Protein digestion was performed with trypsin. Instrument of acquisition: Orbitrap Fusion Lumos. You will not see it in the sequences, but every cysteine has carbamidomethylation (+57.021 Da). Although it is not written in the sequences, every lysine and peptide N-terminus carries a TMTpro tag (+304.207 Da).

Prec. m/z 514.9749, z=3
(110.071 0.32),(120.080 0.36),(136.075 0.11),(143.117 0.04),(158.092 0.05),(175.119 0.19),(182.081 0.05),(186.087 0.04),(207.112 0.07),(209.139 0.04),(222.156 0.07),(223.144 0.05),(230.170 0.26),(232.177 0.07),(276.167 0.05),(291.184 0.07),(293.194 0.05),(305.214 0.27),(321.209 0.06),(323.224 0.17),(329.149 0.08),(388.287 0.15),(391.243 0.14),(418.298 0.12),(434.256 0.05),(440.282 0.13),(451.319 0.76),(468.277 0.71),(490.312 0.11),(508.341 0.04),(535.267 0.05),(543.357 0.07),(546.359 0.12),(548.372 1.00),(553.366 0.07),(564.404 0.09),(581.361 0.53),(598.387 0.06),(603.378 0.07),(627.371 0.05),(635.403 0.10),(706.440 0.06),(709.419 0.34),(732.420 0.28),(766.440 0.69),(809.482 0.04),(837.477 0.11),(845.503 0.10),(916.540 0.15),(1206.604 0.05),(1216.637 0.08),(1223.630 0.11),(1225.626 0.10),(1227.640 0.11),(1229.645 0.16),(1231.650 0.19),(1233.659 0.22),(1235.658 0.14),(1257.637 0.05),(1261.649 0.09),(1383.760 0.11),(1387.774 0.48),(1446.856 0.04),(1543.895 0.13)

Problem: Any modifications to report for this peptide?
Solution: No, there is none to report.

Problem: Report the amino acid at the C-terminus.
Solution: Lysine, symbol K.

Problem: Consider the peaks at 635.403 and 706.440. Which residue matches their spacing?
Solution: The spacing comes out at 71.037. That corresponds to alanine (A), residue mass 71.037.

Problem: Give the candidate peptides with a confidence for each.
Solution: YIQGAASPK
Confidence: 0.99

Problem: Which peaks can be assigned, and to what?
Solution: 451.319 is y1, 548.372 is y2, 635.403 is y3, 706.440 is y4, 468.277 is b1, 581.361 is b2, 709.419 is b3, 766.440 is b4, 837.477 is b5, 440.282 is a1, 553.366 is a2, 809.482 is a5, 158.092 is int. QG-CO, 186.087 is int. QG, 136.075 is imm(Y), 305.214 is cleaved tag

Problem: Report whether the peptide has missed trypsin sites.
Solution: None were missed.

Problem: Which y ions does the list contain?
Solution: y1, y2, y3 and y4.

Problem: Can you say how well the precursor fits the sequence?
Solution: The theoretical value, m/z 514.9760, yields a relative error of -2.2 ppm.

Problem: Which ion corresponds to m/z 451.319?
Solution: The ion at m/z 451.319 is y1, corresponding to the last residue (K), charge 1+.